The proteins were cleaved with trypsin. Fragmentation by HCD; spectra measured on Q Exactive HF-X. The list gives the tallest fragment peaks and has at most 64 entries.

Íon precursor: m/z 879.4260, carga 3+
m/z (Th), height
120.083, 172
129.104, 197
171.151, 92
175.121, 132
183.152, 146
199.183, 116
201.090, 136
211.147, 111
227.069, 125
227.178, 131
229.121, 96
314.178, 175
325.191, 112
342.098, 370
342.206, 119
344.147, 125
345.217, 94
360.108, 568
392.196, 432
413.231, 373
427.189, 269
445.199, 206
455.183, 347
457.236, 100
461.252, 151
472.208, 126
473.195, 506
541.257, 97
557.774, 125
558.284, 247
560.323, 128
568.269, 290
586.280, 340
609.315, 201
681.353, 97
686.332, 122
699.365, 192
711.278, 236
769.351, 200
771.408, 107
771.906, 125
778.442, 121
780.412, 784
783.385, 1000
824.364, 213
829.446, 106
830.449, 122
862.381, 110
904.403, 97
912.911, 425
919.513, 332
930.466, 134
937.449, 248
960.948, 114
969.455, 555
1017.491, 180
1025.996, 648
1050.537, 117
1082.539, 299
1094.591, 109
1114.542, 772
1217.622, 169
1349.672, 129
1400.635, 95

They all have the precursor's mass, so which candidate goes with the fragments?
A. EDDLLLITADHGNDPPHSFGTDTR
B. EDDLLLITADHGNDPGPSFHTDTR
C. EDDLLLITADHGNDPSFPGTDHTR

C, which is EDDLLLITADHGNDPSFPGTDHTR. Matched b and y ions by option: 15 for A, 15 for B and 19 for C.

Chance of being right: 0.99
Ion assignments:
| m/z | ion |
|---|---|
| 175.12 | y1 +R |
| 413.23 | y3 +HT |
| 686.33 | y6 +GTD |
| 783.39 | y7 +P |
| 392.20 | y7++ |
| 1017.49 | y9 +SF |
| 1114.54 | y10 +P |
| 557.77 | y10++ |
| 1400.64 | y13 +GND |
| 769.35 | y14++ +H |
| 862.38 | y16++ +AD |
| 912.91 | y17++ +T |
| 969.46 | y18++ +I |
| 1026.00 | y19++ +L |
| 1082.54 | y20++ +L |
| 360.11 | b3 +EDD |
| 473.20 | b4 +L |
| 586.28 | b5 +L |
| 699.37 | b6 +L |
| 904.40 | y17-NH3++ |
| 960.95 | y18-NH3++ |
| 227.07 | b2-H2O |
| 342.10 | b3-H2O |
| 455.18 | b4-H2O |
| 568.27 | b5-H2O |
| 681.35 | b6-H2O |
| 445.20 | a4 |
| 558.28 | a5 |
| 199.18 | LL-CO internal |
| 227.18 | LL internal |
| 229.12 | DL internal |
| 342.21 | DLL internal |
| 344.15 | DDL internal |
| 457.24 | DDLL internal |
| 120.08 | imm(F) |